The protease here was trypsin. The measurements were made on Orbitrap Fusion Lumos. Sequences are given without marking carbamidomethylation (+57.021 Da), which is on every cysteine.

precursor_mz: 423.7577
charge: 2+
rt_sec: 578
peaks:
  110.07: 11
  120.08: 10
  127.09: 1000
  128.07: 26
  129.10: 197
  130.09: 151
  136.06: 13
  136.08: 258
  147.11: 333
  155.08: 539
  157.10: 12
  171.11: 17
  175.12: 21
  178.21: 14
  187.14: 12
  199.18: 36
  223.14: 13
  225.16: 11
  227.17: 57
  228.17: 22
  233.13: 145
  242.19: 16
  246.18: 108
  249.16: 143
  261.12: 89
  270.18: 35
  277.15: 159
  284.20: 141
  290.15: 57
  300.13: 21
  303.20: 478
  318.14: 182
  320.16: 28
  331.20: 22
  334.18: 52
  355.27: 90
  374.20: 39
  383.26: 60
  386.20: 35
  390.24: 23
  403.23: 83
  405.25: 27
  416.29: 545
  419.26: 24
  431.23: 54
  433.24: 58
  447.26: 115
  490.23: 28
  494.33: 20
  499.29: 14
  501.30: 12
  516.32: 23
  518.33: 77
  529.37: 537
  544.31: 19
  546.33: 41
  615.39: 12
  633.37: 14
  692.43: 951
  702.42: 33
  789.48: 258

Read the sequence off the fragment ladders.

Precursor: m/z 423.7577; charge: 2+; neutral mass: 845.501 Da.

The y series goes from the C-terminus, and its starting value is water plus a proton (19.018):
y1 147.11: +128.09 = K
y2 246.18: +99.07 = V
y3 303.20: +57.02 = G
y4 416.29: +113.09 = L/I
y5 529.37: +113.08 = L/I
y6 692.43: +163.06 = Y
y7 789.48: +97.05 = P
Gap between the last y ion and the whole peptide (MH+): 57.03 = G

b series, N-terminal end first, starting from the mass of a proton (1.007):
b2 155.08: +154.07 = possibly G + P (order not shown)
b3 318.14: +163.06 = Y
b4 431.23: +113.09 = L/I
b5 544.31: +113.08 = L/I
From the last b ion to the whole peptide (MH+, less water): 284.19 = possibly K + R (order not shown)

The peptide GPYLLGVK is the match, with a theoretical mass of 845.501 Da. The masses do not tell L from I, so that choice is not read from the ladders.

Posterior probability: 99%
Peak labels: 127.09: a2; 692.43: y6; 416.29: y4; 155.08: b2; 529.37: y5; 303.20: y3; 147.11: y1; 789.48: y7; 136.08: Imm-Y; 129.10: y1-H2O; 318.14: b3; 277.15: int. YL; 130.09: y1-NH3; 233.13: int. PY-CO; 249.16: int. YL-CO; 284.20: int. LLG; 447.26: int. YLLG; 246.18: y2; 261.12: int. PY; 403.23: a4; 383.26: int. LLGV; 290.15: a3; 227.17: int. LL; 431.23: b4; 374.20: int. PYL; 199.18: int. LL-CO; 270.18: int. LGV; 390.24: int. YLL; 516.32: a5; 228.17: y2-H2O; 300.13: b3-H2O; 544.31: b5; 171.11: int. LG; 157.10: int. GV